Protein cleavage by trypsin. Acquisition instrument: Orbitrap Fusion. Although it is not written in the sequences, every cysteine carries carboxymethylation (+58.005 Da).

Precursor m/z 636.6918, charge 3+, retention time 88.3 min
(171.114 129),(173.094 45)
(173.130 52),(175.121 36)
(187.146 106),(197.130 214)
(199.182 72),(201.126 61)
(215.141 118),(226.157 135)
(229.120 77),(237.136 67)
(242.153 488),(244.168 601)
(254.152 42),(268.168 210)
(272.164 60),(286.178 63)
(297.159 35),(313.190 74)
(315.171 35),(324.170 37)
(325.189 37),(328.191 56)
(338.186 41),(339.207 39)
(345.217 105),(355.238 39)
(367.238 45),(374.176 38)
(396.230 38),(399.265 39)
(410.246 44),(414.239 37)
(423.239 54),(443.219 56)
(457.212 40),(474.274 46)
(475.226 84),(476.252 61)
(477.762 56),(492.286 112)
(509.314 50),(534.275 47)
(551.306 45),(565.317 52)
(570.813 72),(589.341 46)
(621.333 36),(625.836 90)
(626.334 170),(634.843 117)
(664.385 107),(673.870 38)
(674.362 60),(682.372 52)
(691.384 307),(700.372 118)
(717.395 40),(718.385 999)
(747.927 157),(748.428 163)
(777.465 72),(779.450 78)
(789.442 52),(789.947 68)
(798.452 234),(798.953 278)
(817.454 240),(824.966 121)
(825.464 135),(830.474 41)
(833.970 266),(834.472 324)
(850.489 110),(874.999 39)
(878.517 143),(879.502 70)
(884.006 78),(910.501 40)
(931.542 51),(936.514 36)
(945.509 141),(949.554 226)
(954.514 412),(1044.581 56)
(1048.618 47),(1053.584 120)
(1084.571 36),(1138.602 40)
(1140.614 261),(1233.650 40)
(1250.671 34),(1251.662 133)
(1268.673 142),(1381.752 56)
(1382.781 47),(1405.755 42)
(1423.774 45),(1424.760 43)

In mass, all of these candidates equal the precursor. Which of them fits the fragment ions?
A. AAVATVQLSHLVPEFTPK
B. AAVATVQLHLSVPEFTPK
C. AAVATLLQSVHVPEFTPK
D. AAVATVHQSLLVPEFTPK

Candidate C: AAVATLLQSVHVPEFTPK. For the b and y ions, the match counts are 12 for A, 12 for B, 21 for C and 12 for D.

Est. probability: 99%
Peak labels: 718.385 = y6 | 244.168 = y2 | 242.153 = b3 | 954.514 = y8 | 834.472 = y15^2+ isotope | 691.384 = y12^2+ | 798.953 = y14^2+ isotope | 833.970 = y15^2+ | 1140.614 = y10 | 817.454 = y7 | 798.452 = y14^2+ | 197.130 = int. VP | 268.168 = int. ATL-H2O | 626.334 = y11-NH3^2+ | 748.428 = y13^2+ isotope | 747.927 = y13^2+ | 1268.673 = y11 | 226.157 = y2-H2O | 825.464 = y15-NH3^2+ | 171.114 = int. AV | 824.966 = y15-H2O^2+ | 1053.584 = y9 | 700.372 = y6-H2O | 215.141 = int. TL | 634.843 = y11^2+ | 492.286 = y4 | 187.146 = int. TL-CO | 345.217 = y3 | 625.836 = y11-H2O^2+ | 475.226 = int. PEFT | 313.190 = b4 | 570.813 = y10^2+ | 789.947 = y14-H2O^2+ isotope | 237.136 = int. VH | 286.178 = int. ATL | 272.164 = int. VAT | 1381.752 = y12 | 328.191 = y3-NH3 | 477.762 = y8^2+ | 423.239 = int. SVHV | 789.442 = y14-H2O^2+ | 509.314 = b6-H2O | 474.274 = y4-H2O | 589.341 = y16^3+ | 173.094 = int. AT | 254.152 = int. VAT-H2O | 399.265 = int. ATLL | 355.238 = int. LLQ | 874.999 = y16-NH3^2+ | 396.230 = b5-H2O | 374.176 = int. PEF | 324.170 = int. SVH | 414.239 = b5 | 621.333 = y5 | 297.159 = int. QSV-H2O | 315.171 = int. QSV | 1250.671 = y11-H2O